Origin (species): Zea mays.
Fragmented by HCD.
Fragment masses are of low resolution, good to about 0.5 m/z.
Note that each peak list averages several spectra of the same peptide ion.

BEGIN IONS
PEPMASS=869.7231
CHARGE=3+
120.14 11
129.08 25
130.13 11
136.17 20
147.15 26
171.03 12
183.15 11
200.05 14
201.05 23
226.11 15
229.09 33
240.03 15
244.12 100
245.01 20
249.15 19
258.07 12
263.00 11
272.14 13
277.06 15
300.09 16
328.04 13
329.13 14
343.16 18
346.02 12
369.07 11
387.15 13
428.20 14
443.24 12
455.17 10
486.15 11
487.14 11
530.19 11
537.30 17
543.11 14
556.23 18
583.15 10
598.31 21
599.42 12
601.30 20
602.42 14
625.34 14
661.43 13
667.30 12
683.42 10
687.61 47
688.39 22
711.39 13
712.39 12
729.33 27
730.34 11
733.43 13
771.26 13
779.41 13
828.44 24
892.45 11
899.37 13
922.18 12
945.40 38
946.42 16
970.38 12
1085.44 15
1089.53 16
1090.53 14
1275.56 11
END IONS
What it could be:
1. VEAQQSQQADVM(ox)DAN(deam)M(ox)VQEEVPK 0.90
2. VEAQQSQQ(deam)ADVM(ox)DANM(ox)VQEEVPK 0.05
The site of the modification is ambiguous.
Monoisotopic mass: 2606.1476 Da
Matched intensity: 42%
Order taken from the database: V1-E2, S6-Q7, V11-M16
What each peak is (top candidate): y1-H2O (129.08), y1 (147.15), a2 (201.05), y2-H2O (226.11), b2 (229.09), y2 (244.12), a3 (272.14), b3 (300.09), y3 (343.16), b4 (428.20), y4-NH3 (455.17), b5 (556.23), y5 (601.30), b6-H2O (625.34), y6 (729.33), y6 isotope (730.34), b7 (771.26), y7 (828.44), b8 (899.37), b9 (970.38), b10 (1085.44)